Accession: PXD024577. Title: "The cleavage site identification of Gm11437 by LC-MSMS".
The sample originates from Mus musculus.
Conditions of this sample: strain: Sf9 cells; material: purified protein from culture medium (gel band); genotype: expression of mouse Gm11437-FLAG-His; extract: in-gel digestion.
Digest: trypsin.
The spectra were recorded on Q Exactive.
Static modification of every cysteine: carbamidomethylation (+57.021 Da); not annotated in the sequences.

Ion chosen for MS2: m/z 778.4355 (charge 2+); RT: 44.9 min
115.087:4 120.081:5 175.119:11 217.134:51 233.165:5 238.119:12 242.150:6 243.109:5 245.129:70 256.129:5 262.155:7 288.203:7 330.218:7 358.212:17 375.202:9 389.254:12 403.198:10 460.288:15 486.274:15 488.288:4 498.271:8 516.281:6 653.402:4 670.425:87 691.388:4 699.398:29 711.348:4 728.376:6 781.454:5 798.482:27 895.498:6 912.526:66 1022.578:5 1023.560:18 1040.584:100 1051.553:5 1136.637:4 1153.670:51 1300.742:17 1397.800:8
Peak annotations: y1 175.12, y2 288.20, y3 389.25, y4 460.29, y6 670.43, y7 798.48, y8 912.53, y9 1040.58, y10 1153.67, y11 1300.74, y12 1397.80, y12(2+) 699.40, b3 256.13, b4 403.20, b5 516.28, y6-17 653.40, y7-17 781.45, y8-17 895.50, y9-18 1022.58, y9-17 1023.56, y10-17 1136.64, b3-18 238.12, b5-18 498.27, a4 375.20, a5 488.29, int(PF-28) 217.13, int(IQ) 242.15, int(QN) 243.11, int(PF) 245.13, int(PFI) 358.21, int(PFIQ) 486.27, int(PFIQNQ) 728.38, Imm-F 120.08
Putative IDs:
1. GTPFIQNQPIATLR	firm
Chemical formula: C70H114N20O20
Calculated monoisotopic mass: 1554.8518 Da
Precursor error: +3.0 ppm
Bonds covered: 11 of 13
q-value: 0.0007
Protein match: Uncharacterized protein C17orf78 homolog (Gm11437, Q5QR91)
Residues: 59-72
Taxon: Mus musculus
Order not fixed by the main ion series: G1-T2, P9-I10